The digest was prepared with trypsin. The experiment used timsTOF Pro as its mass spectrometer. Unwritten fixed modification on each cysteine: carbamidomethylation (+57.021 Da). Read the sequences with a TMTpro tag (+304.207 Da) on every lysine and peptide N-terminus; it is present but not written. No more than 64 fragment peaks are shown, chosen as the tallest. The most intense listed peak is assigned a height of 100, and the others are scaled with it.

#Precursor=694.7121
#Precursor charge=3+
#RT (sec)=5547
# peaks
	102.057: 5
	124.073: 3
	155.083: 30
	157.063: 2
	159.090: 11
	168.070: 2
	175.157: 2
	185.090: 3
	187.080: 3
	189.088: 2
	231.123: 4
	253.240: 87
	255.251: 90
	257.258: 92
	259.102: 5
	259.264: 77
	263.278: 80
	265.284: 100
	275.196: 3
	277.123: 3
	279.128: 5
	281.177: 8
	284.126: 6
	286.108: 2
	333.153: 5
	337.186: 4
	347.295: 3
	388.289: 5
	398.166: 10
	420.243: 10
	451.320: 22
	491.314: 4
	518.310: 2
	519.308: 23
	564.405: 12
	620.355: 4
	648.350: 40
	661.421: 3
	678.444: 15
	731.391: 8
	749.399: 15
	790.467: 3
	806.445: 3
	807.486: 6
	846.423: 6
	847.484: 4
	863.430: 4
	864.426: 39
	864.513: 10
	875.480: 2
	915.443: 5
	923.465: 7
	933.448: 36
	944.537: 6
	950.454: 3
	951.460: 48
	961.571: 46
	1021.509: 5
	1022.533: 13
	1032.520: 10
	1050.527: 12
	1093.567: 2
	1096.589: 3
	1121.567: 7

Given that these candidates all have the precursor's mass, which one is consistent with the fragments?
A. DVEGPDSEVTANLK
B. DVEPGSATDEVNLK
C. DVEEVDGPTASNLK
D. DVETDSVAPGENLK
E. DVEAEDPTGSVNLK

Result: D, DVETDSVAPGENLK.

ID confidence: almost certain, 99%
Peak labels:
ion	m/z
int(PGE)	284.126
int(PGEN)	398.166
b1	420.243
y1	451.320
a2	491.314
b2	519.308
y2	564.405
a3	620.355
b3	648.350
y3-NH3	661.421
y3	678.444
b4-H2O	731.391
b4	749.399
y4-NH3	790.467
y4	807.486
b5-H2O	846.423
y5-NH3	847.484
b5	864.426
y5	864.513
a6	923.465
b6-H2O	933.448
y6-NH3	944.537
b6	951.460
y6	961.571
a7	1022.533
b7-H2O	1032.520
b7	1050.527
a8	1093.567
b8	1121.567